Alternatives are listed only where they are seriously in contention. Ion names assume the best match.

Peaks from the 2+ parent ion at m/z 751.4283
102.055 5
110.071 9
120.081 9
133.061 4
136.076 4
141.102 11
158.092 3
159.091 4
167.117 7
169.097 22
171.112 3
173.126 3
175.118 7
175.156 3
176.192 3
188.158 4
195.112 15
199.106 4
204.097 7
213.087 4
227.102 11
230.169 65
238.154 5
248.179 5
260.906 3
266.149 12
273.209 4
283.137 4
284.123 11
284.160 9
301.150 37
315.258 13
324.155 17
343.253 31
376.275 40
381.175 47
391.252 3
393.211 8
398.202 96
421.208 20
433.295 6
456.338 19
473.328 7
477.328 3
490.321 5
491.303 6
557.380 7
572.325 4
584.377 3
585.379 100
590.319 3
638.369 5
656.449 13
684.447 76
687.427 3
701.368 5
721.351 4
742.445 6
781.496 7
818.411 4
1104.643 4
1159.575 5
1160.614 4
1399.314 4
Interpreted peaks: 133.06 [y1] | 204.10 [y2] | 301.15 [y3] | 398.20 [y4] | 721.35 [y7] | 818.41 [y8] | 343.25 [b1] | 456.34 [b2] | 585.38 [b3] | 684.45 [b4] | 781.50 [b5] | 1104.64 [b8] | 283.14 [y3-H2O] | 284.12 [y3-NH3] | 381.18 [y4-NH3] | 315.26 [a1] | 557.38 [a3] | 656.45 [a4] | 141.10 [internal PA-CO] | 167.12 [internal PP-CO] | 169.10 [internal PA] | 195.11 [internal PP] | 199.11 [internal PE-CO] | 227.10 [internal PE] | 266.15 [internal PPA] | 324.16 [internal PPE] | 421.21 [internal PPPE] | 102.06 [imm E] | 230.17 [whole tag]
Proposed sequence: [TMT6plex]-LIEVPPPEPPAN (prob. 0.99)
Calculated monoisotopic mass: 1500.8391 Da
Precursor error: +2.0 ppm
Share of listed intensity explained: 76%
Bond coverage: 9 of 11
From protein: selenide, water dikinase (SEPHS3, A0A8V0WZI3)
Protein positions: 403-414
Protein's organism: Gallus gallus
Residues the ladder does not order: P6-E8

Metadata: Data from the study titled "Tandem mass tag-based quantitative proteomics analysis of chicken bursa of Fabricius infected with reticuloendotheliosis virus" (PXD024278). The sample analysed here came from Gallus gallus. Conditions of this sample: strain: specific-pathogen-free chicken; material: bursa of Fabricius; fraction: 5. Protease: trypsin. Note that the data were acquired on Q Exactive Plus with HCD fragmentation.